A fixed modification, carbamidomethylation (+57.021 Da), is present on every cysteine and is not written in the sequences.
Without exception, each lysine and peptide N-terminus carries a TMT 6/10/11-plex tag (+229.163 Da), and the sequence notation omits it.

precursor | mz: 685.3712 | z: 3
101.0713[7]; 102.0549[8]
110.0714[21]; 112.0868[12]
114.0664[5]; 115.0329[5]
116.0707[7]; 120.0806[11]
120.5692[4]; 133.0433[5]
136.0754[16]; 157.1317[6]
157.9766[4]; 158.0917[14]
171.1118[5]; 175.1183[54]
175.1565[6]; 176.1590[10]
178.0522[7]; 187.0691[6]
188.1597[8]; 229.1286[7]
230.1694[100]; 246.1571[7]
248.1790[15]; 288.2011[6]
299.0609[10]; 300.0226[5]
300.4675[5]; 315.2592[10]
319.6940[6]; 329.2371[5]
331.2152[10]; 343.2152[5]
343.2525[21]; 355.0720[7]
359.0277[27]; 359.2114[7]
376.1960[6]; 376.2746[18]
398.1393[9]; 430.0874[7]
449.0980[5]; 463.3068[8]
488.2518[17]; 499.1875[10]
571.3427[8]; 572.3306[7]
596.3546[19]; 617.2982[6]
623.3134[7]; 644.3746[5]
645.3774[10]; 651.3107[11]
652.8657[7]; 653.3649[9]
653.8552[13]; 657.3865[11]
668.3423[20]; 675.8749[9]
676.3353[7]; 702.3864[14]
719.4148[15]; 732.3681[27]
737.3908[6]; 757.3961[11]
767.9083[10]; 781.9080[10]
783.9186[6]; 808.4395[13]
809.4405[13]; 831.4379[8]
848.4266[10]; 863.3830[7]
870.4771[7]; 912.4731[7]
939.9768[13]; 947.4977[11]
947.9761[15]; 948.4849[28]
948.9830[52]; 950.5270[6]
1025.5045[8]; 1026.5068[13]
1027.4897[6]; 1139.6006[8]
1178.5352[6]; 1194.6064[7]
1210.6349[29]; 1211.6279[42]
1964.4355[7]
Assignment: EEYPDKN(+0.98)QVVFAR
Estimated confidence: high, 99%
Formula: C87[13C]8H146N20[15N]2O28
Monoisotopic mass: 2053.0886 Da
Backbone bonds with an ion: 11 of 12
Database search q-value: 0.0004
Observed mass: 2053.092 Da
Peaks accounted for:
imm(Q): 101.0713
imm(E): 102.0549
imm(R-NH3): 112.0868
imm(F): 120.0806
imm(Y): 136.0754
y1-NH3: 158.0917
y1: 175.1183
y2-NH3: 229.1286
intact tag: 230.1694
y2: 246.1571
a1: 331.2152
b1: 359.2114
y3-NH3: 376.1960
b2: 488.2518
y8++: 596.3546
a3: 623.3134
b3: 651.3107
y9++: 653.8552
b7++: 668.3423
y10++: 702.3864
y6: 719.4148
b8++: 732.3681
b9++: 781.9080
y11++: 783.9186
b10++: 831.4379
y12++: 848.4266
b5: 863.3830

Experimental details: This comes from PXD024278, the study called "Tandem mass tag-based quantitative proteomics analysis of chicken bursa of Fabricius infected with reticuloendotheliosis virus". Sample origin: Gallus gallus. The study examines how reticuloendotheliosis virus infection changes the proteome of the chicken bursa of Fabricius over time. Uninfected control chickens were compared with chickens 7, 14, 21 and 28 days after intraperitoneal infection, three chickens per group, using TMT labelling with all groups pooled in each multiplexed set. Recorded for this sample: strain: specific-pathogen-free chicken; material: bursa of Fabricius; fraction: 5. Digestion enzyme: trypsin. The fragmentation method was HCD, and the measurements were made on Q Exactive Plus.